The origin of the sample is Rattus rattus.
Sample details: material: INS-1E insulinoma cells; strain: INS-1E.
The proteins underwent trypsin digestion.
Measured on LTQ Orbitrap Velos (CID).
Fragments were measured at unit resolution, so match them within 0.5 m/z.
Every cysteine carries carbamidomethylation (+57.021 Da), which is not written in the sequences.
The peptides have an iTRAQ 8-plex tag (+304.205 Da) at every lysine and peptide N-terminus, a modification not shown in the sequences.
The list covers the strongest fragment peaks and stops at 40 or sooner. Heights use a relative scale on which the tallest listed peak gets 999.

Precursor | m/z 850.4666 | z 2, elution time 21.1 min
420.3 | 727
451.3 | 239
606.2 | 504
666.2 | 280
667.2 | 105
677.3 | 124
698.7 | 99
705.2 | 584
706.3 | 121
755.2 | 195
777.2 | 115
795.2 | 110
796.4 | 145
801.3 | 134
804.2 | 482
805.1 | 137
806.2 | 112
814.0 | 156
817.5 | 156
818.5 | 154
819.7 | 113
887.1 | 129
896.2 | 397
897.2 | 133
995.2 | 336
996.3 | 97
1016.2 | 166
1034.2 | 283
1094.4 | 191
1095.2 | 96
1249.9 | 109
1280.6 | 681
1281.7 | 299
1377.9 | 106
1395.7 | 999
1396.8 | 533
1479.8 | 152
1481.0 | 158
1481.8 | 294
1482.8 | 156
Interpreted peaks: b(1) (420.3), y(9) (1280.6), b(4) (705.2), b(3) (606.2), b(5) (804.2), y(5) (896.2), y(6) (995.2), y(9) M+1 (1281.7), b(7) (1034.2), y(3) (666.2), y(1) (451.3), y(7) (1094.4), b(5) M+1 (805.1), y(5) M+1 (897.2), a(4) (677.3), b(4) M+1 (706.3), y(4)-H2O (777.2), y(4) (795.2), y(3) M+1 (667.2), y(6) M+1 (996.3), y(7) M+1 (1095.2)
Interpretation: DGEVVTESQK
Est. probability: 0.99
Elemental formula: C58[13C]14H122N18[15N]2O26
Monoisotopic mass: 1698.9250 Da
Mass error: -3.7 ppm
Bonds covered: 7 of 9
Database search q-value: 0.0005
Protein: Peripherin (Prph, Q496Z5)
Protein positions: 444-453
Observed mass: 1698.919 Da
Residues the ladder does not order: G2-E3, S8-Q9